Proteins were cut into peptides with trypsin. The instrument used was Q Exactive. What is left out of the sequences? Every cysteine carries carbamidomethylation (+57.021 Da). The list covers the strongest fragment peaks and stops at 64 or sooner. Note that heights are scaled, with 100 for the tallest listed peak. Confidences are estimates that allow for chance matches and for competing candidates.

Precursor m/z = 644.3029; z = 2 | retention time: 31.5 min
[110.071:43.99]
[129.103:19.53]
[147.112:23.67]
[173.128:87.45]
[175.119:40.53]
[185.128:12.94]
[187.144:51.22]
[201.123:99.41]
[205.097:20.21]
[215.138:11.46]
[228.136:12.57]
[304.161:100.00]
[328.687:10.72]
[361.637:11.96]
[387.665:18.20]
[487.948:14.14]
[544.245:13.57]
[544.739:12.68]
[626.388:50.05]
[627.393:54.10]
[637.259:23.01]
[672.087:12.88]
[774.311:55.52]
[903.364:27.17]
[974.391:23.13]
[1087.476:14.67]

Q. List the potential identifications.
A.
1. SLLAEHMSDER	firm, 99%

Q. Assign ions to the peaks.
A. 110.071 immonium H, 173.128 a2, 175.119 y1, 185.128 LA internal, 201.123 b2, 304.161 y2, 387.665 y6 2+, 544.245 y9 2+, 637.259 y5, 774.311 y6, 903.364 y7, 974.391 y8, 1087.476 y9

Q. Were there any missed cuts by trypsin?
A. Zero missed sites.

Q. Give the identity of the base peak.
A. Peak m/z 304.161 -> y2: the last 2 residues (ER), charge 1+.